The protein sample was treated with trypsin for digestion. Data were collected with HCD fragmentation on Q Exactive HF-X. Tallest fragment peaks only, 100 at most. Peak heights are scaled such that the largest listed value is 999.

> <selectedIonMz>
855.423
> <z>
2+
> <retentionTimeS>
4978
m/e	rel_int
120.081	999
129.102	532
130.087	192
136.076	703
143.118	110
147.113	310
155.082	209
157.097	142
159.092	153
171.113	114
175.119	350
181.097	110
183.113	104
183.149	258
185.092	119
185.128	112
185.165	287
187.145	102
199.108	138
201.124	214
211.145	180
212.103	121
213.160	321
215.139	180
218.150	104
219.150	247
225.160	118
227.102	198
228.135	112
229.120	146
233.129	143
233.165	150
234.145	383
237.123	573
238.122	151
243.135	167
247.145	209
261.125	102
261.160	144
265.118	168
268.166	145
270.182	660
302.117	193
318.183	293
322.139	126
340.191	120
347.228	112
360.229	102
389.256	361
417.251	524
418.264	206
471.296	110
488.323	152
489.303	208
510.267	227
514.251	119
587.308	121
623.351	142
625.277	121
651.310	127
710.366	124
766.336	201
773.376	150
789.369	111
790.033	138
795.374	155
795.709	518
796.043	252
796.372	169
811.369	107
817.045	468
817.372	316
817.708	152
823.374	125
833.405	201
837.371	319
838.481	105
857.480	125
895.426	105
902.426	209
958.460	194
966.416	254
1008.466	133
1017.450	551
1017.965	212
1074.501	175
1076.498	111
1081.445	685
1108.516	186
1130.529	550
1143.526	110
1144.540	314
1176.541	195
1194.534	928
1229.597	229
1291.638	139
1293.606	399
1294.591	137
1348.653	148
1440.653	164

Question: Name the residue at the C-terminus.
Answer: It is arginine (R).

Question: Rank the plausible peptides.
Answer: VGLFVLDEADEM[+15.9949]LSR
Probability correct: 99%
Other contenders: -

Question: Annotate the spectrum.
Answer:
120.081 → imm. F
129.102 → a2
157.097 → b2
175.119 → y1
270.182 → b3
318.183 → GLF internal
360.229 → LFV internal
389.256 → a4
417.251 → b4
651.310 → y5
766.336 → y6
773.376 → y7-CH4SO
837.371 → y7
902.426 → y8-CH4SO
966.416 → y8
1017.450 → y9-CH4SO
1081.445 → y9
1130.529 → y10-CH4SO
1176.541 → y10-H2O
1194.534 → y10
1229.597 → y11-CH4SO
1293.606 → y11
1440.653 → y12

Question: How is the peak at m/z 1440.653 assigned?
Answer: Assignment for m/z 1440.653: y12, i.e. the last 12 residues (FVLDEADEMLSR), charge 1+.

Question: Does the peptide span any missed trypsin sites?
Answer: Missed cleavages: none.